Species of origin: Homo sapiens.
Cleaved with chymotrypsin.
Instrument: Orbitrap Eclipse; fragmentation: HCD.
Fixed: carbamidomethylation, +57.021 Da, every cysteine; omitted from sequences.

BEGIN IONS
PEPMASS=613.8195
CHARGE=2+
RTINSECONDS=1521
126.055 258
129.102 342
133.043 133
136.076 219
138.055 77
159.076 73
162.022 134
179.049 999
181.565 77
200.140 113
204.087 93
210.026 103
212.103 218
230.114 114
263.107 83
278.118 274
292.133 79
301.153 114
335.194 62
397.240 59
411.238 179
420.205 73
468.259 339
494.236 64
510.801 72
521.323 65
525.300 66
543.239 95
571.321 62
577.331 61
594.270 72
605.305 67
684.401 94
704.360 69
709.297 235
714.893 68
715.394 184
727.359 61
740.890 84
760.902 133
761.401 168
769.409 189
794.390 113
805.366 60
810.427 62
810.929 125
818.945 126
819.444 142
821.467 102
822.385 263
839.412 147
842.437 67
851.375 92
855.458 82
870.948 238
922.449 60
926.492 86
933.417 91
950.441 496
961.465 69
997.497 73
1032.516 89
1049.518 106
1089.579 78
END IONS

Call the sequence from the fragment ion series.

Since the precursor at m/z 613.8195 has charge 2+, its neutral mass is 1225.624 Da.

The y ions, taken from the C-terminus, build up from water plus a proton (19.018):
y1 179.049: +160.031 = C(+57.02)
y2 292.133: +113.084 = L/I
y4 543.239: +251.106 = a gap that could be H + N
y6 727.359: +184.120 = a gap that could be A + L/I
y7 855.458: +128.099 = K
y8 926.492: +71.034 = A
MH+ exceeds the last y ion by 300.14, corresponding to a gap that could be H + Y, or N + W

From the N-terminus, the b series, with one proton (1.007) as its origin:
b2 159.076: +158.069 = a gap that could be A + S, or G + T
b3 230.114: +71.038 = A
b4 301.153: +71.039 = A
b? 571.321: +270.168 = unidentified residues
b? 684.401: +113.080 = L/I
b? 821.467: +137.066 = H
Remainder from the last b ion to MH+ minus water: 387.15 = unidentified residues

b 571.321 plus y 727.359 differs from the neutral mass plus two protons by 71.04 = A
b 821.467 plus y 292.133 differs from the neutral mass plus two protons by 114.04 = N

These singly charged ions give only part of the sequence: {158.069}AAAKALHNLC. L stands for leucine or isoleucine, which have the same mass.

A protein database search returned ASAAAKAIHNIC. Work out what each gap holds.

AS weighs 158.069, for the gap of 158.069.
The peptide's calculated mass is 1225.624 Da.

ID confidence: 99%
Matched peaks: 133.043 imm. C(cam), 159.076 b2, 179.049 y1, 212.103 b3-H2O, 230.114 b3, 292.133 y2, 301.153 b4, 411.238 b9^2, 468.259 b10^2, 543.239 y4, 571.321 b7, 605.305 parent-NH3^2, 684.401 b8, 727.359 y6, 821.467 b9, 855.458 y7, 926.492 y8